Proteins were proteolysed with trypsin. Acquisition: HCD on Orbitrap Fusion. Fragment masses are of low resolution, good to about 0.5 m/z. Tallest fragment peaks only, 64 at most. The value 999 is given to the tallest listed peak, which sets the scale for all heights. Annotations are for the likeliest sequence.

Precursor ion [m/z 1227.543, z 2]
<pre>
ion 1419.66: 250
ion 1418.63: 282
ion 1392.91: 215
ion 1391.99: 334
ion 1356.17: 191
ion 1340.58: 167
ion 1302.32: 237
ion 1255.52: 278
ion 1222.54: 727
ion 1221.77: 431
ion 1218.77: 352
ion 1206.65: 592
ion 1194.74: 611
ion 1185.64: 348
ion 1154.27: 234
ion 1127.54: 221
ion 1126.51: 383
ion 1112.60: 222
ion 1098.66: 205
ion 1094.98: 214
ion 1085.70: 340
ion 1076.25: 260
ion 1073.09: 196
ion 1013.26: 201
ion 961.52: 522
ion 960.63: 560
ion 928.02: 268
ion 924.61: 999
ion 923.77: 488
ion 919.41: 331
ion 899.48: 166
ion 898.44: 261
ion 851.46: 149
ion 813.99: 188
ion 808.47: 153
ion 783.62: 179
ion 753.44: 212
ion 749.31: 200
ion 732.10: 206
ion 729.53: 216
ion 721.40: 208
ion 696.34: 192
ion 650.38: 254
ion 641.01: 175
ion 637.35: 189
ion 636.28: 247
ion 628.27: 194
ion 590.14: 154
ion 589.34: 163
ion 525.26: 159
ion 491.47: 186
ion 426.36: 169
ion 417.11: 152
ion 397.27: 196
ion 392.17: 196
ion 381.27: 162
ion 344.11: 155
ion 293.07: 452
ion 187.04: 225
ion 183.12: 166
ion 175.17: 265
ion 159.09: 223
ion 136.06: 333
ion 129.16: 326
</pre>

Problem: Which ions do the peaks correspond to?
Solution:
- 397.27: y3 +YSK
- 525.26: y4 +Q
- 898.44: y7 +DEE
- 1126.51: y9 +EV
- 1255.52: y10 +E
- 628.27: y10 2+
- 1418.63: y11 +Y
- 293.07: b2 +YE
- 392.17: b3 +V
- 636.28: b5 +ED
- 749.31: b6 +L
- 129.16: y1-H2O
- 919.41: b8-H2O
- 721.40: a6
- 1218.77: p-H2O 2+
- 899.48: y7 M+1
- 1127.54: y9 M+1
- 1419.66: y11 M+1

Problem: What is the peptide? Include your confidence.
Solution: YEVEDLTSVYEEVDEEQYSK, 0.99

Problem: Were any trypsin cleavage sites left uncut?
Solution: Missed cleavages: none.